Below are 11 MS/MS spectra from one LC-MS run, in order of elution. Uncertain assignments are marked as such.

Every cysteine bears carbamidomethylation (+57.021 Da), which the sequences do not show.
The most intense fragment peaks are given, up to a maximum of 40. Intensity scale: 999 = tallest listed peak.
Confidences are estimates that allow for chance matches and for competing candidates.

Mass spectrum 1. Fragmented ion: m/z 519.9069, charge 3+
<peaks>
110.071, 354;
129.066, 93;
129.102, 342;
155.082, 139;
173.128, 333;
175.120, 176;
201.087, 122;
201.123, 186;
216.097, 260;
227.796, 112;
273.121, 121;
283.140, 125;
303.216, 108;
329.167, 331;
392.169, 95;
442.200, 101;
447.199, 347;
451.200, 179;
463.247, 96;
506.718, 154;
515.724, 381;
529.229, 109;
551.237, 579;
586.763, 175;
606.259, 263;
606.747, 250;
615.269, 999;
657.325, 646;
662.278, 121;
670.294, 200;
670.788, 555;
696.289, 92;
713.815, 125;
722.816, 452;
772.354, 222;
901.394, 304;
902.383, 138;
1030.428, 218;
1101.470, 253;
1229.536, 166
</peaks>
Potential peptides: {"LSQGAAEEDHGCRK": "near certain, 99%"}
Explained intensity: 85%
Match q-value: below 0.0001
Observed mass: 1556.699 Da
Explained peaks: H immonium = 110.07; GA internal = 129.07; y1-H2O = 129.10; a2 = 173.13; AE internal = 201.09; b2 = 201.12; SQ internal = 216.10; SQG internal = 273.12; y2 = 303.22; y5++ = 329.17; y7-H2O++ = 442.20; y7++ = 451.20; y3 = 463.25; y8-H2O++ = 506.72; y8++ = 515.72; y9++ = 551.24; y10++ = 586.76; y11-H2O++ = 606.26; y11-NH3++ = 606.75; y11++ = 615.27; b7 = 657.33; y12-H2O++ = 670.29; y12-NH3++ = 670.79; y13-H2O++ = 713.82; y13++ = 722.82; y6 = 772.35; b9 = 901.39; y8 = 1030.43; y9 = 1101.47; y11 = 1229.54

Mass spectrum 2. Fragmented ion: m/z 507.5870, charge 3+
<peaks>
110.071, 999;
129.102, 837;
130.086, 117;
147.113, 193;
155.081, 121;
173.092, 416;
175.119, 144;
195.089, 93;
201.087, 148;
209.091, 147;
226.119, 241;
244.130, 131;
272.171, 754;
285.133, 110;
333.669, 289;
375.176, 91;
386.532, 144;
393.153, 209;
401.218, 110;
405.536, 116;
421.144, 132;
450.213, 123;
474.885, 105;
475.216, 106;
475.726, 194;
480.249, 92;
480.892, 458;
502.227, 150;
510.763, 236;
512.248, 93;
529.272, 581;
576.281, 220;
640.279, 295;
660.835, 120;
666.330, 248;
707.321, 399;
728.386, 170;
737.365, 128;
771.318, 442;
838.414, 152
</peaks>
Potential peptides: {"AEGGPSTAAHSAHTVK": "toss-up, 60%", "another sequence or form": "toss-up, 40%"}
Observed mass: 1519.739 Da
Explained peaks: H immonium = 110.07; y1-H2O = 129.10; y1-NH3 = 130.09; y1 = 147.11; a2 = 173.09; b2 = 201.09; TAA-H2O internal = 226.12; TAA internal = 244.13; y14++ = 660.84

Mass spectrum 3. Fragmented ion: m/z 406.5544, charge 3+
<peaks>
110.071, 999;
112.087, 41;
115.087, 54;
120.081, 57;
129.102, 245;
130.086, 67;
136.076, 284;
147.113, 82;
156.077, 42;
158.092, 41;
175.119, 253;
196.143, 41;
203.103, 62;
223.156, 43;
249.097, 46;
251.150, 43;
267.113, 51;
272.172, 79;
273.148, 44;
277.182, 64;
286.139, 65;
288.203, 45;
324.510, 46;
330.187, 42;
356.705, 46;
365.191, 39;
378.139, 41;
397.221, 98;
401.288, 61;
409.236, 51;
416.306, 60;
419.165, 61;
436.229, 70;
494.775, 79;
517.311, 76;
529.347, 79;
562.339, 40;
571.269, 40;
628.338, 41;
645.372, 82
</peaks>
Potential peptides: {"HLNAHQTQLR": "near certain, 99%"}
Explained intensity: 47%
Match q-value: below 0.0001
Observed mass: 1216.641 Da
Explained peaks: H immonium = 110.07; R-NH3 immonium = 112.09; y1-NH3 = 158.09; y1 = 175.12; a2 = 223.16; b2 = 251.15; y2 = 288.20; b3 = 365.19; b4 = 436.23; y4 = 517.31; y5-NH3 = 628.34; y5 = 645.37

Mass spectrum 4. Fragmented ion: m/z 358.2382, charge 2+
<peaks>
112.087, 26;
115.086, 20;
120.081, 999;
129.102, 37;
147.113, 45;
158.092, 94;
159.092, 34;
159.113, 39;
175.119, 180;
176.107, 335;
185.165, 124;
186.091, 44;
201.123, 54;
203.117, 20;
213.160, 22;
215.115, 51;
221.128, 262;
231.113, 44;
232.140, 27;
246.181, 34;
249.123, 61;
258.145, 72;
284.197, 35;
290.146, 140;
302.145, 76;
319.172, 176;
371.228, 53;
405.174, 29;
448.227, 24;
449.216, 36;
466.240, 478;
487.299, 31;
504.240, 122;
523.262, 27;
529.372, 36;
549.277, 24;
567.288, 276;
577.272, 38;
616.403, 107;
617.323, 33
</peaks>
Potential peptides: {"VSGILVK": "very likely, 90%"}
Explained intensity: 7%
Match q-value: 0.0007
Observed mass: 714.462 Da
Explained peaks: y1-H2O = 129.10; y1 = 147.11; a2 = 159.11; y2 = 246.18; y5 = 529.37; y6 = 616.40

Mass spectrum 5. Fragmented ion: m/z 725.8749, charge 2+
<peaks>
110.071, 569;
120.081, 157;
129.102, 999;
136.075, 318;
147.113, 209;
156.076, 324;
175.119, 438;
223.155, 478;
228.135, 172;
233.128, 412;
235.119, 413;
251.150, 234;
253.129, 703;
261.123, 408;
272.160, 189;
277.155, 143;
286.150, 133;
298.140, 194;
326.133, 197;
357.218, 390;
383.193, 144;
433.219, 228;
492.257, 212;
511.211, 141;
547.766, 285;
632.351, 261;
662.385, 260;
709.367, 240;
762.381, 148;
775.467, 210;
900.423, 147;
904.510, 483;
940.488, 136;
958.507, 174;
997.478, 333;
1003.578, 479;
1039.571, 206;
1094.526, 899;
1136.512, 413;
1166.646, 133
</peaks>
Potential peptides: {"KLDPPGGQFYNSK": "very likely, 90%"}
Explained intensity: 28%
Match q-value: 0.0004
Observed mass: 1449.735 Da
Explained peaks: F immonium = 120.08; y1-H2O = 129.10; Y immonium = 136.08; y1 = 147.11; y10++ = 547.77; y8 = 900.42; b9 = 940.49; y9 = 997.48; y10 = 1094.53
Likely co-fragmented peptide: ADPYVEITGTAGKK/2 at m/z 725.38, with y7 = 662.39; y8 = 775.47; y9 = 904.51; y10 = 1003.58; y11 = 1166.65

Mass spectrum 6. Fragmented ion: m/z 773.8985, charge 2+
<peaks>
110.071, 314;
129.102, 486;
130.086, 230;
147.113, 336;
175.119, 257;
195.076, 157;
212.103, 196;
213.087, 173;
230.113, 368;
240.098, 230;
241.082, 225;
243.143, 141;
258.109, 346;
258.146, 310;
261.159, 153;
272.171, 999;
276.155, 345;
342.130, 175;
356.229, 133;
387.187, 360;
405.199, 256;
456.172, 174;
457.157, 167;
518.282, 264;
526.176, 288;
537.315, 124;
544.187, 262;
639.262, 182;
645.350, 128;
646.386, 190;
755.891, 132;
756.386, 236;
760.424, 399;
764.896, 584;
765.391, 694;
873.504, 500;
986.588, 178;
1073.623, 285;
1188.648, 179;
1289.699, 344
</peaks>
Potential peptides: {"QETDSLLNKIEEK": "near certain, 99%"}
Explained intensity: 73%
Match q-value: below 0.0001
Observed mass: 1545.782 Da
Explained peaks: y1-H2O = 129.10; y1-NH3 = 130.09; y1 = 147.11; a2 = 230.11; b2-H2O = 240.10; b2-NH3 = 241.08; NK internal = 243.14; b2 = 258.11; y2-H2O = 258.15; y2 = 276.16; b3-NH3 = 342.13; LNK internal = 356.23; y3-H2O = 387.19; y3 = 405.20; b4-H2O = 456.17; b4-NH3 = 457.16; y4 = 518.28; y9++ = 537.32; b5-NH3 = 544.19; y11++ = 645.35; y5 = 646.39; y6 = 760.42; p-H2O++ = 764.90; p-NH3++ = 765.39; y7 = 873.50; y8 = 986.59; y9 = 1073.62; y10 = 1188.65; y11 = 1289.70

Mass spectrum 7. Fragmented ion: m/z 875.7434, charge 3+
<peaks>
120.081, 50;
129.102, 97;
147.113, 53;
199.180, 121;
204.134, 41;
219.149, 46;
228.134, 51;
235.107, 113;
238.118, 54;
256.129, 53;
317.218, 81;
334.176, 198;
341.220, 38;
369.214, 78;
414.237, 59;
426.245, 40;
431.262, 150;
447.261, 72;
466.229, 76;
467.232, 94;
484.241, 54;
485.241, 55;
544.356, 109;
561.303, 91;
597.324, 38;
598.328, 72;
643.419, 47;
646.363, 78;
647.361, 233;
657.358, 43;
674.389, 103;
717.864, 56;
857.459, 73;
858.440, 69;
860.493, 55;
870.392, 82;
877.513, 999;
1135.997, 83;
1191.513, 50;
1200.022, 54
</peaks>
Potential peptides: {"LLQAETERLEGWCCQMDKETK": "toss-up, 60%", "another sequence or form": "toss-up, 40%"}
Observed mass: 2624.208 Da
Explained peaks: y1-H2O = 129.10; y1 = 147.11; a2 = 199.18; y18++ = 1136.00; y19-NH3++ = 1191.51; y19++ = 1200.02

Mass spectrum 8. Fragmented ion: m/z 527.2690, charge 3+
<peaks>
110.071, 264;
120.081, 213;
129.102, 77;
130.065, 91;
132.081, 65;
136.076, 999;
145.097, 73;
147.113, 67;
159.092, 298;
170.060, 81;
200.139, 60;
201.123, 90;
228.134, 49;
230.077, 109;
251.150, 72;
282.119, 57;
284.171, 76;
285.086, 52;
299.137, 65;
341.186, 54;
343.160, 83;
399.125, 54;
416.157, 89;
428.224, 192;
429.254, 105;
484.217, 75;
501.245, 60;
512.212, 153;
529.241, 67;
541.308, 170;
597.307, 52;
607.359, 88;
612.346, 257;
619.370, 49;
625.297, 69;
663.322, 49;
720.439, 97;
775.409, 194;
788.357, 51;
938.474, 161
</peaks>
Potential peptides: {"WDNLIYYALSGHK": "near certain, 99%"}
Explained intensity: 73%
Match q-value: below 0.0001
Observed mass: 1578.785 Da
Explained peaks: H immonium = 110.07; y1-H2O = 129.10; Y immonium = 136.08; y1 = 147.11; W immonium = 159.09; NL-CO internal = 200.14; LS internal = 201.12; NL internal = 228.13; DN internal = 230.08; SGH internal = 282.12; y2 = 284.17; DNL internal = 343.16; b3 = 416.16; y4 = 428.22; a4 = 501.25; b4-NH3 = 512.21; b4 = 529.24; y5 = 541.31; y6 = 612.35; b5-NH3 = 625.30; y7 = 775.41; b6-NH3 = 788.36; y8 = 938.47

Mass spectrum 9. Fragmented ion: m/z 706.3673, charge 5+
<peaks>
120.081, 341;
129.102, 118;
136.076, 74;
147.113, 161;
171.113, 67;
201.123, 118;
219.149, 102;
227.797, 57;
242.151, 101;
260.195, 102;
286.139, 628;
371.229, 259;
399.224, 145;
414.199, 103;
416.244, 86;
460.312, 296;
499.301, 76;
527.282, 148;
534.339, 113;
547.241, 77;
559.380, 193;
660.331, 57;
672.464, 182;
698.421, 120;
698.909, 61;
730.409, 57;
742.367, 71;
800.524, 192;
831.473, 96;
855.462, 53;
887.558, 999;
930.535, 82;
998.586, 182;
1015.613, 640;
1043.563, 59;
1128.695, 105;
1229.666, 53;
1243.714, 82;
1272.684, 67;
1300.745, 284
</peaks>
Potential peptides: {"LHLGIPEAVFVEDVDSFMKQPGNETADTVLKK": "toss-up, 60%", "another sequence or form": "toss-up, 40%"}
Observed mass: 3526.800 Da
Explained peaks: F immonium = 120.08; y1-H2O = 129.10; y1 = 147.11; b8++ = 416.24; b5 = 534.34; b8 = 831.47; b9 = 930.54; y12 = 1272.68

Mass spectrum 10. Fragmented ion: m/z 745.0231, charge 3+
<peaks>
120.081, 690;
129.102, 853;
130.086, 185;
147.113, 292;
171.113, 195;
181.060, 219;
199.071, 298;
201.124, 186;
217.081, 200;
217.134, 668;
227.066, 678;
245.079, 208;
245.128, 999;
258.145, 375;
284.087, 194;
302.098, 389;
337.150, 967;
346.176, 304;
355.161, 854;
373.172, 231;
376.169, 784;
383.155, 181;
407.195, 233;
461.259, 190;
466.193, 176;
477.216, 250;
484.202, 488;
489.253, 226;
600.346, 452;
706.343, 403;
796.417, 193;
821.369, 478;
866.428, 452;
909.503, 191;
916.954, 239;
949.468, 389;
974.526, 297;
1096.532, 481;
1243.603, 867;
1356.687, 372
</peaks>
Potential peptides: {"EDGVTPFMIFFKDGLEMEK": "near certain, 99%"}
Explained intensity: 76%
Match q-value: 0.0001
Observed mass: 2232.047 Da
Explained peaks: F immonium = 120.08; y1-H2O = 129.10; y1-NH3 = 130.09; y1 = 147.11; GL internal = 171.11; VT internal = 201.12; a2 = 217.08; PF-CO internal = 217.13; b2-H2O = 227.07; b2 = 245.08; PF internal = 245.13; y2-H2O = 258.15; b3-H2O = 284.09; b3 = 302.10; TPF internal = 346.18; DGVT internal = 373.17; PFM internal = 376.17; b4-H2O = 383.16; y3 = 407.20; TPFM internal = 477.22; b5-H2O = 484.20; PFMI internal = 489.25; y6 = 706.34; y7 = 821.37; y14++ = 866.43; y15++ = 916.95; y8 = 949.47; y9 = 1096.53; y10 = 1243.60; y11 = 1356.69

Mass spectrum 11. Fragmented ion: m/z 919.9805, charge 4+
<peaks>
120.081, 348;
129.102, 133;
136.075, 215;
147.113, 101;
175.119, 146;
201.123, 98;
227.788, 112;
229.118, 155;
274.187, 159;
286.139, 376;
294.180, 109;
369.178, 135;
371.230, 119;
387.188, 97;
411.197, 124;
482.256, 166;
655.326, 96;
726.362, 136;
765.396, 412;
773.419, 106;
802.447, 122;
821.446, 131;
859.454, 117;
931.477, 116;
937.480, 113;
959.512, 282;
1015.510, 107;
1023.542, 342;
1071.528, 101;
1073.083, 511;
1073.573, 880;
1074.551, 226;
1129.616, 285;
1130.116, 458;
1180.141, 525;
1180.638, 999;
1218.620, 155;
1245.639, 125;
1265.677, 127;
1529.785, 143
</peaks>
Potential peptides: {"VNKDFGSIFSTLLPGANAMLAPPEGQTVLDGLEFK": "toss-up, 60%", "another sequence or form": "toss-up, 40%"}
Observed mass: 3675.893 Da
Explained peaks: F immonium = 120.08; y1-H2O = 129.10; y1 = 147.11; y2 = 294.18; y14++ = 765.40; y7 = 821.45; y19++ = 1015.51; b21++ = 1074.55; y14 = 1529.79

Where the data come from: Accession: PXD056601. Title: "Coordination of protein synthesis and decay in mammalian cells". The sample analysed here came from Mus musculus. The peptides result from digestion with trypsin. For these measurements the instrument was Orbitrap Exploris 480 and fragmentation was done by HCD.